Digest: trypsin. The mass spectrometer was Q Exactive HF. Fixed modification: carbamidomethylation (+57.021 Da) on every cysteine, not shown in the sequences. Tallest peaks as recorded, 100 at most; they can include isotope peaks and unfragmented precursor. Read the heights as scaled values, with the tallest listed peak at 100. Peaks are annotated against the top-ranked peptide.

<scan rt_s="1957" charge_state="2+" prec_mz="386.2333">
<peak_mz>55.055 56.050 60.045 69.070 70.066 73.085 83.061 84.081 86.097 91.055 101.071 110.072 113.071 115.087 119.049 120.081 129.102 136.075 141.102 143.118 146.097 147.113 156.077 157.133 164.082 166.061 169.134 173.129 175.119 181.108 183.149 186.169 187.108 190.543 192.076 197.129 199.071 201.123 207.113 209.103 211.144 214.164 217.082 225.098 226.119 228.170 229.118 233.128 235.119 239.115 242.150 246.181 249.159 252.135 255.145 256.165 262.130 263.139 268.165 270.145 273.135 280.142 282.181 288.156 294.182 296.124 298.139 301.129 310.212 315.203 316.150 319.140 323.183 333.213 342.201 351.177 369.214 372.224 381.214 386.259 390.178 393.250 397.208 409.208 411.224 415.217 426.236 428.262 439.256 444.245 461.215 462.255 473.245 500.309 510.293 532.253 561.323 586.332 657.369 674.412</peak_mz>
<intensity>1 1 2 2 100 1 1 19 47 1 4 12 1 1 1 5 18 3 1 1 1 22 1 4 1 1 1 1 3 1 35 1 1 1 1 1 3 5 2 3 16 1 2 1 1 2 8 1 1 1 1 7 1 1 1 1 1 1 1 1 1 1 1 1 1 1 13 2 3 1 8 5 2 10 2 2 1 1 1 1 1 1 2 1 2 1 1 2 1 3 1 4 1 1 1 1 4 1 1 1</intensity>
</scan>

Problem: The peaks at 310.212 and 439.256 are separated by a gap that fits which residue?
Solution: The gap comes to 129.044. The residue that fits is glutamate (E), residue mass 129.043.

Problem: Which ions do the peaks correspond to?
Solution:
imm S 60.045
imm P 70.066
imm K-NH3 84.081
imm L/I 86.097
y1-H2O 129.102
y1 147.113
a2 183.149
int(SV) 187.108
int(ES-H2O) 199.071
int(VE-CO) 201.123
b2 211.144
int(ES) 217.082
y2-H2O 228.170
int(VE) 229.118
y2 246.181
int(VES-H2O) 298.139
b3 310.212
y3-H2O 315.203
int(VES) 316.150
y3 333.213
int(LVE) 342.201
int(VESV) 415.217
b4 439.256
y4-H2O 444.245
y4 462.255
y5 561.323
y6 674.412

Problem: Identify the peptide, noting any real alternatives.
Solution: PLVESVK (firm, 99%)

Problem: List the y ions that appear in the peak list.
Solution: y1, y2, y3, y4, y5 and y6.

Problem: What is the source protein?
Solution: ATP-dependent 6-phosphofructokinase subunit alpha (PFK1, P16861), residues 537 to 543.